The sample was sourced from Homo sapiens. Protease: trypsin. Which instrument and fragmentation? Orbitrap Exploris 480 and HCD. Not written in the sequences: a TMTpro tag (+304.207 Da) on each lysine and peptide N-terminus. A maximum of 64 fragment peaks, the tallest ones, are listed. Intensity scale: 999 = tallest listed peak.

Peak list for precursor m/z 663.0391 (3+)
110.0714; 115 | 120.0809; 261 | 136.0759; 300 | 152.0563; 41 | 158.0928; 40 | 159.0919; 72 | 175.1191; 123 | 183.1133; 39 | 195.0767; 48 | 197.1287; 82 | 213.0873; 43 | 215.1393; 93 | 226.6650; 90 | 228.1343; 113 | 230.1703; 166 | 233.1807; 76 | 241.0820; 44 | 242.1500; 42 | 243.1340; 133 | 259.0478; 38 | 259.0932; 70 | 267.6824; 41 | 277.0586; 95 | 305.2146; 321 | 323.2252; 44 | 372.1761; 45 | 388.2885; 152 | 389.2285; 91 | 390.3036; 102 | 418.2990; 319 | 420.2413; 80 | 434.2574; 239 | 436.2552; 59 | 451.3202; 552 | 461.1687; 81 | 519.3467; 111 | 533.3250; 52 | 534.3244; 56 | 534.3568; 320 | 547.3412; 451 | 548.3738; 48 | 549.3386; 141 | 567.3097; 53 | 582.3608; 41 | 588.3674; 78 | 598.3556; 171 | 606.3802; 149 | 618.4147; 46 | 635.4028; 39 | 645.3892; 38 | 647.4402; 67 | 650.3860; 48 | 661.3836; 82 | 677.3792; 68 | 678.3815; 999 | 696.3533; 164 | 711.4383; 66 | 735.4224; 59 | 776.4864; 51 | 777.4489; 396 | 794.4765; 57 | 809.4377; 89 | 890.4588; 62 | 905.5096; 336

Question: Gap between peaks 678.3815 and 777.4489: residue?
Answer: The separation is 99.0674, consistent with valine (V) at residue mass 99.0684.

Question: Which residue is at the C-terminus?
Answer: Residue: lysine (K).

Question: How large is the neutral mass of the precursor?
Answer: That works out to 1986.095 Da: (m/z − 1.00728) × 3.

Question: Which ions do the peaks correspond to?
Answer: 451.3202 -> y1 +K | 598.3556 -> y2 +M(ox) | 711.4383 -> y3 +L | 434.2574 -> b1 +E | 547.3412 -> b2 +L | 678.3815 -> b3 +M | 777.4489 -> b4 +V | 905.5096 -> b5 +Q | 534.3568 -> y2-CH4SO | 647.4402 -> y3-CH4SO | 776.4864 -> y4-CH4SO | 519.3467 -> a2 | 650.3860 -> a3 | 372.1761 -> int LEE | 305.2146 -> tag ion

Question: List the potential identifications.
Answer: ELMVQLEELM(ox)K (confidence 99%)

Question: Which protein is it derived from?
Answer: Dystrobrevin beta (DTNB, O60941), residues 505 to 515.

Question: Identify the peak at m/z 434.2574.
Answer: The peak at m/z 434.2574 belongs to b1, i.e. the first residue (E), charge 1+.

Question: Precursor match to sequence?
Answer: The calculated m/z is 663.0415, so the error is -3.6 ppm.